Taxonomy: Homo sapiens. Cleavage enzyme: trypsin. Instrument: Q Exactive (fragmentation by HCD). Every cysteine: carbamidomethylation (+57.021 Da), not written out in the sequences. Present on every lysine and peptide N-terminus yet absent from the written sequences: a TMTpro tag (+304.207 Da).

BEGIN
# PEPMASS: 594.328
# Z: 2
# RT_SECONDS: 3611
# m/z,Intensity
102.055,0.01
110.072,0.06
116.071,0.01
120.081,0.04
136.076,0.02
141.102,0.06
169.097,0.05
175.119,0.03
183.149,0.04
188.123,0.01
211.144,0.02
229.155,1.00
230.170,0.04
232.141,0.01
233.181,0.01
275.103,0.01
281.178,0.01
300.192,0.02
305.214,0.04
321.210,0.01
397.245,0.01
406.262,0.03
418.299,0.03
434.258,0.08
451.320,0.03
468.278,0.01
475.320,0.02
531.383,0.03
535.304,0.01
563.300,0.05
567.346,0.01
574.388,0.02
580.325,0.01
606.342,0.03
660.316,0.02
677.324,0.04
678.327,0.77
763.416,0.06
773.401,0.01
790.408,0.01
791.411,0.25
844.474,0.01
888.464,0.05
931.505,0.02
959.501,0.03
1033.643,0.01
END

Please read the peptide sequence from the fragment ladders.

The precursor sits at m/z 594.328 with charge 2+, so the neutral mass is 1186.641 Da.

Start at 19.018 (water plus a proton) and follow the y series from the C-terminus:
y2 229.155: +210.137 = a gap (could be L/I + P, in either order)
y3 300.192: +71.037 = A
y4 397.245: +97.053 = P
End of the y ladder to MH+: 790.40 = an open gap

b series, reading in from the N-terminus, initial value a proton (1.007):
b1 434.258: +433.251 = E with the terminal +304.21
b2 563.300: +129.042 = E
b3 678.327: +115.027 = D
b4 791.411: +113.084 = L/I
b5 888.464: +97.053 = P
b6 959.501: +71.037 = A
From the last b ion up to MH+ less water: 210.14 = a gap (could be L/I + P, in either order)

What the steps support is EEDLPA(210.137 Da); they leave the rest open. L = Leu or Ile.

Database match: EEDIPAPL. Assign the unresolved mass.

PL accounts for the 210.137 gap (calc. 210.137).
The whole peptide comes to 1186.641 Da, against 1186.641 measured.

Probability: 0.99
Labelled peaks: 229.155 = y2, 300.192 = y3, 397.245 = y4, 434.258 = b1, 563.300 = b2, 678.327 = b3, 791.411 = b4, 888.464 = b5, 959.501 = b6, 211.144 = y2-H2O, 660.316 = b3-H2O, 773.401 = b4-H2O, 406.262 = a1, 535.304 = a2, 763.416 = a4, 931.505 = a6, 141.102 = PA-CO internal, 169.097 = PA internal, 102.055 = imm E, 305.214 = whole tag